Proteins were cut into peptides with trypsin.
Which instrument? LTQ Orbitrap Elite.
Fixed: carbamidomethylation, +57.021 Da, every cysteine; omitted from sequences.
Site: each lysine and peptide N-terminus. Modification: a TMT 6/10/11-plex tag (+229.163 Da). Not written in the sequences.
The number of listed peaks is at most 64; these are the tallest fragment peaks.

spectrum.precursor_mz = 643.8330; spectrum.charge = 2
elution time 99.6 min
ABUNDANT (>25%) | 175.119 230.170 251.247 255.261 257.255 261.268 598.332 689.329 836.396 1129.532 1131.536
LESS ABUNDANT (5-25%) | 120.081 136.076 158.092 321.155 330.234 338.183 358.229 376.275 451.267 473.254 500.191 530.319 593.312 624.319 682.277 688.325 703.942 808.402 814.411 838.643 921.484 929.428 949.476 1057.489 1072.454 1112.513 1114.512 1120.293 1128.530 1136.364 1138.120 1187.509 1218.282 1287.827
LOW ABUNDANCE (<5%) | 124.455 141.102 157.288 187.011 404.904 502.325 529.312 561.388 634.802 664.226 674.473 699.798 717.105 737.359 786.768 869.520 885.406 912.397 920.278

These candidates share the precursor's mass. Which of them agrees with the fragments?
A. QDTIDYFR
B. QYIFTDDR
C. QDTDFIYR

Option: C; peptide: QDTDFIYR. Ion types: b and y; matched: 5 for A, 3 for B and 11 for C.

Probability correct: 99%
Fragment assignments:
175.119  y1
338.183  y2
451.267  y3
598.332  y4
814.411  y6
929.428  y7
358.229  b1
473.254  b2
689.329  b4
836.396  b5
949.476  b6
158.092  y1-NH3
321.155  y2-NH3
912.397  y7-NH3
330.234  a1
808.402  a5
921.484  a6
120.081  immonium F
136.076  immonium Y
230.170  intact tag